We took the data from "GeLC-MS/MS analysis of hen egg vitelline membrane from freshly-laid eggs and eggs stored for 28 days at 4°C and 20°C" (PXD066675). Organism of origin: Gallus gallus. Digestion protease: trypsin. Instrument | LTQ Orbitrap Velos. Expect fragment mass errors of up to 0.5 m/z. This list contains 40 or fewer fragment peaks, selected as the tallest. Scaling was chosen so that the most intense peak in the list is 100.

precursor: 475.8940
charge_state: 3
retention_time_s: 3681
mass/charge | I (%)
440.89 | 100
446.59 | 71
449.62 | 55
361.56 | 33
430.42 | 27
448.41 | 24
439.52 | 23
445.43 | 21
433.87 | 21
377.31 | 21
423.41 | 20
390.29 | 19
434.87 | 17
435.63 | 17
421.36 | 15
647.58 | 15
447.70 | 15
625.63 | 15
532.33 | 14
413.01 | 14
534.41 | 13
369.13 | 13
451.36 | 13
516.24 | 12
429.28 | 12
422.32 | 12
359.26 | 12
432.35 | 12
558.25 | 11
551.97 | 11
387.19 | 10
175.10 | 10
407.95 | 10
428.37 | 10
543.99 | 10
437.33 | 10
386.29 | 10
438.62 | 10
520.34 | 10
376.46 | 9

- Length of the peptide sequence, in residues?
  Length: 13 residues.

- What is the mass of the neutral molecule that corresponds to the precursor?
  1424.660 Da, which is the difference m/z − 1.00728 multiplied by 3.

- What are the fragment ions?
  175.10 = y1+ +R | 359.26 = y3+ +PS | 361.56 = y6++ +SM(+15.99)E | 390.29 = y7++ +G | 446.59 = y8++ +L | 520.34 = y9++ +F | 387.19 = b4+ | 369.13 = b4-H2O+ | 516.24 = b5-H2O+ | 534.41 = b10++ or b5+

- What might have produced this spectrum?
  ASDLFLGSM(+15.99)EPSR [very strong]

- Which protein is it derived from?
  OvoglobulinG2 type BB (G2, I0J173), residues 52 to 64; number of other genes with the same peptide: 1.

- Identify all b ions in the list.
  b4.